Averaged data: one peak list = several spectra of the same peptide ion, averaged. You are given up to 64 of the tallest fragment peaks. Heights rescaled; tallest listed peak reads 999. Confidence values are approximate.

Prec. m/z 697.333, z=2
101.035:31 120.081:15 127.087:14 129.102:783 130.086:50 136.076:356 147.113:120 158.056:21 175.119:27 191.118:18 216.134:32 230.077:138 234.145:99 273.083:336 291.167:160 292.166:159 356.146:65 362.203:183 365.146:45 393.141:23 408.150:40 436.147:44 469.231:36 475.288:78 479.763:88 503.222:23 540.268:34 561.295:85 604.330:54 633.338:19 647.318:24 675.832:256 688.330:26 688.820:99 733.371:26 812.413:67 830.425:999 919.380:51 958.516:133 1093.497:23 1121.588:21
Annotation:
  147.113 y_1 +K
  234.145 y_2 +S
  291.167 y_3 +G
  362.203 y_4 +A
  475.288 y_5 +I
  604.330 y_6 +E
  733.371 y_7 +E
  830.425 y_8 +P
  958.516 y_9 +K
  479.763 y_9++
  1121.588 y_10 +Y
  561.295 y_10++
  647.318 y_12++ +GD
  101.035 b_1 +[Carbamyl]-G
  158.056 b_2 +G
  273.083 b_3 +D
  436.147 b_4 +Y
  919.380 b_8
  129.102 y_1-H2O
  130.086 y_1-NH3
  216.134 y_2-H2O
  812.413 y_8-H2O
  408.150 a_4
  688.330 precursor-H2O++
  688.820 precursor-NH3++
  292.166 int YK
  356.146 int PEE
  469.231 int PEEI
  540.268 int PEEIA
  136.076 imm. Y
Call: [Carbamyl]-GGDYKPEEIAGSK (prob. 99%)
Mods: carbamylation on the N-terminus
Elemental formula: C59H92N16O23
Intensity explained: 88%
From protein: Bifunctional protein HldE (hldE, P76658)
Residues: 432-444
Residues whose order the peaks leave open: none

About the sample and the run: Sample: Escherichia coli. MS/MS fragmentation: HCD.